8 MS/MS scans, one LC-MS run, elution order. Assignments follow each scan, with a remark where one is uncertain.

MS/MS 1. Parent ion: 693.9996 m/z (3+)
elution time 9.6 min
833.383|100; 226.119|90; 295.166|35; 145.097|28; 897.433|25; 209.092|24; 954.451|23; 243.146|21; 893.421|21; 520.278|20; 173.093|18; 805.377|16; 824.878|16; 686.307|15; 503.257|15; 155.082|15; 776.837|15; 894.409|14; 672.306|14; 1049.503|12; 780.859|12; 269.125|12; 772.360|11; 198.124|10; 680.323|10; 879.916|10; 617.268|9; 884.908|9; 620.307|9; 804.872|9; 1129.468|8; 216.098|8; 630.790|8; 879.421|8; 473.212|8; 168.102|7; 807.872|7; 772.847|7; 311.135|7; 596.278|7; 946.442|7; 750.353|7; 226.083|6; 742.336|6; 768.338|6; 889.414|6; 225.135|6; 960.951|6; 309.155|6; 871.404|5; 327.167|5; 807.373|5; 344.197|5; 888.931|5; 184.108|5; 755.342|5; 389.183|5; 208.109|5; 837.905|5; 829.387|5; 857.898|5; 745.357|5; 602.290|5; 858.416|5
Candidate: ATNKGGGSSRN[+0.9840]GRDSNPQYL
Probability correct: 85%
Ion assignments: 145.097 -> a2, 155.082 -> b2-H2O, 173.093 -> b2, 198.124 -> internal-PQ-CO, 216.098 -> internal-TN, 226.119 -> internal-PQ, 243.146 -> internal-NK, 269.125 -> b3-H2O, 295.166 -> y2, 389.183 -> internal-PQY, 473.212 -> internal-RDSN, 520.278 -> y4, 680.323 -> b14^2, 780.859 -> b16^2, 804.872 -> y15^2, 805.377 -> y15^2+i, 824.878 -> y16-NH3^2, 829.387 -> b17^2, 833.383 -> y16^2, 884.908 -> b18-NH3^2, 893.421 -> b18^2, 897.433 -> y17^2, 954.451 -> y18^2, 1049.503 -> y9

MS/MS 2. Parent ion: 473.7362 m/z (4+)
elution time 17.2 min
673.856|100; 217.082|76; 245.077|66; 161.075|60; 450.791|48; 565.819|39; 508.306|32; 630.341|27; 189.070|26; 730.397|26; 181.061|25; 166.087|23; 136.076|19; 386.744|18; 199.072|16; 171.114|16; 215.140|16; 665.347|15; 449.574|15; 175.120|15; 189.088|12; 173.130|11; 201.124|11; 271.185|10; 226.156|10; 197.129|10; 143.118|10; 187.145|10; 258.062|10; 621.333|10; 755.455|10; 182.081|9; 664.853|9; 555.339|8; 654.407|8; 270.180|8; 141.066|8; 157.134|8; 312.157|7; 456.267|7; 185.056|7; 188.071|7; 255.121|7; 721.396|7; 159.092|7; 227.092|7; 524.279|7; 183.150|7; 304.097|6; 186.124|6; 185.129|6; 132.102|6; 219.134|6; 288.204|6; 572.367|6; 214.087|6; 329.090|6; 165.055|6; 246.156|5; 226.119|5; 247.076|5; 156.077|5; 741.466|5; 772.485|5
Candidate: GMDELSEDDKTVVARAR
Probability correct: 99%
Ion assignments: 143.118 -> internal-VA-CO, 161.075 -> a2, 171.114 -> internal-VA, 173.130 -> internal-LS-CO, 175.120 -> y1, 189.070 -> b2, 189.088 -> internal-SE-CO, 199.072 -> internal-SE-H2O, 201.124 -> internal-LS, 217.082 -> internal-SE, 245.077 -> internal-DE, 246.156 -> y2, 247.076 -> internal-MD, 270.180 -> internal-VVA, 304.097 -> b3, 386.744 -> y7^2, 449.574 -> y12^3, 450.791 -> y8^2, 456.267 -> y4-NH3, 508.306 -> y9^2, 555.339 -> y5-NH3, 565.819 -> y10^2, 572.367 -> y5, 621.333 -> y11-H2O^2, 630.341 -> y11^2, 654.407 -> y6-NH3, 664.853 -> y12-H2O^2, 665.347 -> y12-NH3^2, 673.856 -> y12^2, 721.396 -> y13-H2O^2, 730.397 -> y13^2, 755.455 -> y7-NH3, 772.485 -> y7

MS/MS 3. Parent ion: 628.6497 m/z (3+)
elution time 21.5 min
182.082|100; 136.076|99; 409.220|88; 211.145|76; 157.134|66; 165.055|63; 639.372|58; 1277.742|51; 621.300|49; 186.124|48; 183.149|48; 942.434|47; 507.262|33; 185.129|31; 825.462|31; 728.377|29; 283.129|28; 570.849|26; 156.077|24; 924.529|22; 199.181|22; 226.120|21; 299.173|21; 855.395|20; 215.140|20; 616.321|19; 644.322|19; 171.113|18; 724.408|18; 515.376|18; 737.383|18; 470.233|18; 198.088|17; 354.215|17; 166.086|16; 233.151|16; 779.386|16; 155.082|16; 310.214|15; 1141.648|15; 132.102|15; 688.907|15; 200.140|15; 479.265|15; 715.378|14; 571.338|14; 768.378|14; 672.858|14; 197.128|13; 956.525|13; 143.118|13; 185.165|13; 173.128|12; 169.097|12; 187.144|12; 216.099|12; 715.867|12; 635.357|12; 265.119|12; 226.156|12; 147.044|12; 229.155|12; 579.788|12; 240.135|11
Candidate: [+27.9949]-ILDHHQETRTITQTY
Probability correct: 35%
Ion assignments: 136.076 -> Imm-Y, 182.082 -> y1, 265.119 -> y2-H2O, 283.129 -> y2, 479.265 -> a4, 507.262 -> b4, 579.788 -> b9^2, 616.321 -> a5, 621.300 -> b10-H2O^2, 644.322 -> b5, 728.377 -> b12-H2O^2, 737.383 -> b12^2

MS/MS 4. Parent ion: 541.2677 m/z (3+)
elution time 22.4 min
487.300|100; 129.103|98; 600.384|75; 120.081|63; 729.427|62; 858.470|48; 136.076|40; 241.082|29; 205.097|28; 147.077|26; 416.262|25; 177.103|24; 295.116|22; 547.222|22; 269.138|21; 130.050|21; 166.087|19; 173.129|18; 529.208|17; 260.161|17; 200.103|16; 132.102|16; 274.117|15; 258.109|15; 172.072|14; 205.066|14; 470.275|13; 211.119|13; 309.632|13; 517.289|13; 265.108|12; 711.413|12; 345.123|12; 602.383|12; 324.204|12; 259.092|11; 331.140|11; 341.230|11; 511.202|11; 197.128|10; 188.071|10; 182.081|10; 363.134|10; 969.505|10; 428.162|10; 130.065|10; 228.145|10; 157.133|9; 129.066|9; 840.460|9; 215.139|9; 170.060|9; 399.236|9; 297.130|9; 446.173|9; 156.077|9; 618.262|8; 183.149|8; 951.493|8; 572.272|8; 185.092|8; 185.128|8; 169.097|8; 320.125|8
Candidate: M[+15.9949]GGTTTAQEEIARLQ
Probability correct: 99%
Ion assignments: 129.066 -> y1-H2O, 130.050 -> y1-NH3, 147.077 -> y1, 157.133 -> internal-IA-CO, 185.128 -> internal-IA, 200.103 -> internal-AQ, 205.066 -> b2, 228.145 -> internal-AR, 241.082 -> internal-EE-H2O, 258.109 -> internal-QE, 259.092 -> internal-EE, 260.161 -> y2, 341.230 -> internal-IAR, 345.123 -> b4-H2O, 363.134 -> b4, 399.236 -> y3-NH3, 416.262 -> y3, 446.173 -> b5-H2O, 470.275 -> y4-NH3, 487.300 -> y4, 547.222 -> b6-H2O, 572.272 -> b7-CH4SO, 600.384 -> y5, 618.262 -> b7-H2O, 711.413 -> y6-H2O, 729.427 -> y6, 840.460 -> y7-H2O, 858.470 -> y7, 969.505 -> y8-NH3

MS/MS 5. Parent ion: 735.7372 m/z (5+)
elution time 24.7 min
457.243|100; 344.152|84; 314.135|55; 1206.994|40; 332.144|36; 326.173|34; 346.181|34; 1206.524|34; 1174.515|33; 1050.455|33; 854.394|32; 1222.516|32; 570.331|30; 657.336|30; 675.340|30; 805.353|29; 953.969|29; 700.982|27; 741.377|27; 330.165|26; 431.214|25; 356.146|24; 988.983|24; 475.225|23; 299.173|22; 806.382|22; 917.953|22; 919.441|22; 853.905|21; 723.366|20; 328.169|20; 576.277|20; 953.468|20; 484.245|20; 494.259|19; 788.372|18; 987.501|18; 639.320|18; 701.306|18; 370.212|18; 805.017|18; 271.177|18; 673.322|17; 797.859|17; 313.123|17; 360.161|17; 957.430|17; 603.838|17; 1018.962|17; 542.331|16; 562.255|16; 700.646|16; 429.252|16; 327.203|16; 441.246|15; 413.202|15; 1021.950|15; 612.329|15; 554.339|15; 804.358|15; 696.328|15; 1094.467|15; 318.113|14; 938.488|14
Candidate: MLTTEVMITEIPEEKKEPAM[+15.9949]GGHGHSHGMEGMY at M+1
Probability correct: 30%
Could also be: MLTTEVMITEIPEEKKEPAMGGHGHSHGM[+15.9949]EGMY at M+1 20%; MLTTEVMITEIPEEKKEPAMGGHGHSHGMEGM[+15.9949]Y at M+1 5%
Ion assignments for the first candidate: 313.123 -> y2, 328.169 -> b3-H2O, 346.181 -> b3, 576.277 -> b5, 657.336 -> b6-H2O, 675.340 -> b6, 788.372 -> b7-H2O, 806.382 -> b7, 1174.515 -> y22-CH4SO^2, 1206.524 -> y22^2

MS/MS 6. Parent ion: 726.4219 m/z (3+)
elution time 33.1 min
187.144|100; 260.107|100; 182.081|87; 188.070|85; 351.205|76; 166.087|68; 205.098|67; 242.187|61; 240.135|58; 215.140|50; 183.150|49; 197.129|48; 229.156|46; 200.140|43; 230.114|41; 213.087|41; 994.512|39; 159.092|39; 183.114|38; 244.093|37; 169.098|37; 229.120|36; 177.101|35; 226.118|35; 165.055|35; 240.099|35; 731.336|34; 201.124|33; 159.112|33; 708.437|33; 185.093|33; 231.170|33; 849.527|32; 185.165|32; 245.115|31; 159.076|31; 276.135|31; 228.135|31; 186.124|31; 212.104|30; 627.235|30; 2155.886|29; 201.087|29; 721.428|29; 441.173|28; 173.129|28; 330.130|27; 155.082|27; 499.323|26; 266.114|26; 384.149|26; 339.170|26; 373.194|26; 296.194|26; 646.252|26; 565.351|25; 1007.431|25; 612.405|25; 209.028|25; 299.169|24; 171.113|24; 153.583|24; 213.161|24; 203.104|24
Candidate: MQIKAEEISAIIKEKIKGF at M+1
Probability correct: 90%
Ion assignments: 166.087 -> y1, 205.098 -> y2-H2O, 260.107 -> b2, 351.205 -> y3, 373.194 -> b3, 565.351 -> y10-NH3^2, 721.428 -> y6, 849.527 -> y7

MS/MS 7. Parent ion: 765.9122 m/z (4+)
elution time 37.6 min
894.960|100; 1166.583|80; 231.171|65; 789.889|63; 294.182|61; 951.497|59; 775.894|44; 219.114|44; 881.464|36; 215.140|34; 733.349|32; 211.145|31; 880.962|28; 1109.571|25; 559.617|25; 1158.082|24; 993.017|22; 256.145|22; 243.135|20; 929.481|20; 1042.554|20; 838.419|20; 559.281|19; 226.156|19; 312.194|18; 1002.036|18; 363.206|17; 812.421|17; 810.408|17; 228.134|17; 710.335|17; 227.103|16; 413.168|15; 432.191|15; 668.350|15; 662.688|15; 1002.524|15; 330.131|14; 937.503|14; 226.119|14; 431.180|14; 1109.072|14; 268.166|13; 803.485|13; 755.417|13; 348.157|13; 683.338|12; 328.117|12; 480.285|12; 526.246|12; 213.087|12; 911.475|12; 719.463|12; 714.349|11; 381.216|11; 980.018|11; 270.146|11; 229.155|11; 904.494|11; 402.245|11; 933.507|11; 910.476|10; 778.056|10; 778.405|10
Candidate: KGMDTRFREETNLPIITVDDPLTSVVL at M+1
Probability correct: 90%
Ion assignments: 211.145 -> internal-LP, 213.087 -> internal-DP, 215.140 -> internal-IT, 228.134 -> internal-NL, 231.171 -> y2, 294.182 -> internal-PLT-H2O, 312.194 -> internal-PLT, 328.117 -> internal-DDP, 330.131 -> internal-VDD, 431.180 -> internal-TVDD, 432.191 -> b4, 559.281 -> b14^3, 559.617 -> b14^3+i, 668.350 -> b17^3, 733.349 -> b12^2, 778.056 -> b20^3, 789.889 -> b13^2, 810.408 -> b21^3, 838.419 -> b14^2, 894.960 -> b15^2, 951.497 -> b16^2, 993.017 -> b17-H2O^2, 1002.036 -> b17^2, 1042.554 -> b18-H2O^2, 1109.072 -> b19^2, 1109.571 -> b19^2+i, 1158.082 -> b20-NH3^2, 1166.583 -> b20^2

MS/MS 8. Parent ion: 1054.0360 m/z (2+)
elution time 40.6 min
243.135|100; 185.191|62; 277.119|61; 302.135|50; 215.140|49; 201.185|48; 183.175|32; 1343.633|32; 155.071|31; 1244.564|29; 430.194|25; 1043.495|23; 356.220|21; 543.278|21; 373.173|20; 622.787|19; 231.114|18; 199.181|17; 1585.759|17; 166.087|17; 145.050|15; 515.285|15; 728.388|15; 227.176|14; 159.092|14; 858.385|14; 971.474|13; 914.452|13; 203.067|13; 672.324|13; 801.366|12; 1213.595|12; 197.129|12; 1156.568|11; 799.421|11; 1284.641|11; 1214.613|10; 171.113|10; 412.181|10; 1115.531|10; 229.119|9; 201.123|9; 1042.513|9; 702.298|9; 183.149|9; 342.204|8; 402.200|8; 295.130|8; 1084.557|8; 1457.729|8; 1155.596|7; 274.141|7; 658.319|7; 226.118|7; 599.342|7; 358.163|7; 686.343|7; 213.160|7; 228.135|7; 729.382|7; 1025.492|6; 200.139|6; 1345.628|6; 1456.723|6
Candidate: SDVAGIDEAKEEVLEIIEF at M+1
Probability correct: 99%
Ion assignments: 166.087 -> y1, 203.067 -> b2, 228.135 -> internal-VAG, 274.141 -> a3, 277.119 -> y2-H2O, 295.130 -> y2, 302.135 -> b3, 342.204 -> internal-EVL, 356.220 -> internal-LEI, 358.163 -> internal-IDE, 373.173 -> b4, 402.200 -> a5, 412.181 -> b5-H2O, 430.194 -> b5, 515.285 -> a6, 543.278 -> b6, 622.787 -> b12^2, 672.324 -> b13^2, 858.385 -> b9, 1115.531 -> b11, 1244.564 -> b12, 1343.633 -> b13, 1456.723 -> b14, 1457.729 -> b14+i, 1585.759 -> b15

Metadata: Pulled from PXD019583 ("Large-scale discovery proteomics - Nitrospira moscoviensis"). Source organism: Nitrospira moscoviensis. Sample details: strain: M-1; genome: NZ_CP011801.1; material: cells; medium: NOB mineral salts medium with nitrite; setting: membrane bioreactor, steady state; extract: membrane protein fraction (DDM solubilised). The proteins underwent chymotrypsin digestion. Instrument = Q Exactive.